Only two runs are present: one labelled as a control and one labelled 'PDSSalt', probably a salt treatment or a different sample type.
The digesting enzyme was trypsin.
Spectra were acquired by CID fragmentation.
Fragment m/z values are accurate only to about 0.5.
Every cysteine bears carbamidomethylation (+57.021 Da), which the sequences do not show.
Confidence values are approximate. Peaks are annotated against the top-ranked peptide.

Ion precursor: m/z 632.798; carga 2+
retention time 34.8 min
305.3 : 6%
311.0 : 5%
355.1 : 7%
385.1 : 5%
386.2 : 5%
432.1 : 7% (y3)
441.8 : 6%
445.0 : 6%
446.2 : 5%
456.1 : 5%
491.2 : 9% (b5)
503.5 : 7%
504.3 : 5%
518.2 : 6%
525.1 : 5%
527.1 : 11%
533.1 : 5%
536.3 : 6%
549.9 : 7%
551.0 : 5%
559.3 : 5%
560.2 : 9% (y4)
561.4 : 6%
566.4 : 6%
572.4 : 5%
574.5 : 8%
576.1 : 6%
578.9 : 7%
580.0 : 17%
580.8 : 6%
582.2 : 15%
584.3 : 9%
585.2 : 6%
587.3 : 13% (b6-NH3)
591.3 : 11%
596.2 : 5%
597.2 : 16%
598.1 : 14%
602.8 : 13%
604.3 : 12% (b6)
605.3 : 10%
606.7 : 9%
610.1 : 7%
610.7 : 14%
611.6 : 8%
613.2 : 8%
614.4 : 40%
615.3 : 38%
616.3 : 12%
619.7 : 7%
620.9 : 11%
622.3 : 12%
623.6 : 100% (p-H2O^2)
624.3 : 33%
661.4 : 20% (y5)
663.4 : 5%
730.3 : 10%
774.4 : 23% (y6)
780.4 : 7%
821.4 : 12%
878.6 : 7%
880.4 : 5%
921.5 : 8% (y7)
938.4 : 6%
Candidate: NDGGFLTQEQR (0.99)
Share of listed intensity explained: 28% | Order taken from the database: N1-G4, E9-R11